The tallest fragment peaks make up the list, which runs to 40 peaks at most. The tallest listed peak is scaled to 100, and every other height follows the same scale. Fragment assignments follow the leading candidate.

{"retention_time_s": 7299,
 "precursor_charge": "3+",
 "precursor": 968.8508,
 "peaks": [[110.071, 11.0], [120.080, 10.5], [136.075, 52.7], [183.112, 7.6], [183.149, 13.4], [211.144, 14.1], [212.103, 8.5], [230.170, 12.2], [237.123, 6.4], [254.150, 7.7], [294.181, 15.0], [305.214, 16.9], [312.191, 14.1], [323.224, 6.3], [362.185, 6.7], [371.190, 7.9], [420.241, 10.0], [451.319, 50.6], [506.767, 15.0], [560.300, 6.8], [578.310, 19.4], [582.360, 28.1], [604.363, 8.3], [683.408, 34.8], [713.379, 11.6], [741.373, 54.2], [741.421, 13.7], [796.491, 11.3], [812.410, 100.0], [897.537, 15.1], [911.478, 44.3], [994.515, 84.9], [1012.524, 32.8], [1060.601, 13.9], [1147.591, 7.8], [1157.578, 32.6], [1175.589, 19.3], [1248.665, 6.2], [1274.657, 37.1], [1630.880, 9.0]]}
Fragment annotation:
* 451.319 = y1 +K(tmtpro)
* 582.360 = y2 +M
* 683.408 = y3 +T
* 796.491 = y4 +L
* 897.537 = y5 +T
* 1060.601 = y6 +Y
* 1248.665 = y8 +GM
* 1630.880 = y12
* 420.241 = b1 +(tmtpro)-D
* 578.310 = b3 +GT
* 741.373 = b4 +Y
* 812.410 = b5 +A
* 911.478 = b6 +V
* 1012.524 = b7 +T
* 1175.589 = b8 +Y
* 1274.657 = b9 +V
* 560.300 = b3-H2O
* 994.515 = b7-H2O
* 1157.578 = b8-H2O
* 713.379 = a4
* 1147.591 = a8
* 183.149 = int PL-CO
* 211.144 = int PL
* 294.181 = int PLT-H2O
* 312.191 = int PLT
* 136.075 = imm Y
* 305.214 = intact tag
Possible peptides:
#1 (tmtpro)-DGTYAVTYVPLTAGMYTLTMK(tmtpro), confident, 99%
Modifications: a TMTpro tag on the N-terminus and a TMTpro tag on K21
Theoretical neutral mass: 2903.5310 Da
Intensity explained: 86%
Cleavages seen: 15 of 20
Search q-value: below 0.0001
Organism: Mus musculus
Observed mass: 2903.531 Da
Residues whose order the peaks leave open: G2-T3, P10-A13, G14-M15

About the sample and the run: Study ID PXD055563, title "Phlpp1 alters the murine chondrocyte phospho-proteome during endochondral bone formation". The biological source of the sample is Mus musculus. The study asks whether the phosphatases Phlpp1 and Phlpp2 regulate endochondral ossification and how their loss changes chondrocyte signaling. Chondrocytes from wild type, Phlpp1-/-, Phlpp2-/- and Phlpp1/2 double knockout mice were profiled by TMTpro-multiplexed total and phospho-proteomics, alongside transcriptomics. Recorded for this sample: material: chondrocytes; extract: total protein (unenriched); fraction: 06. The protein sample was treated with trypsin for digestion. Measurements were performed with Orbitrap Fusion Lumos as the instrument.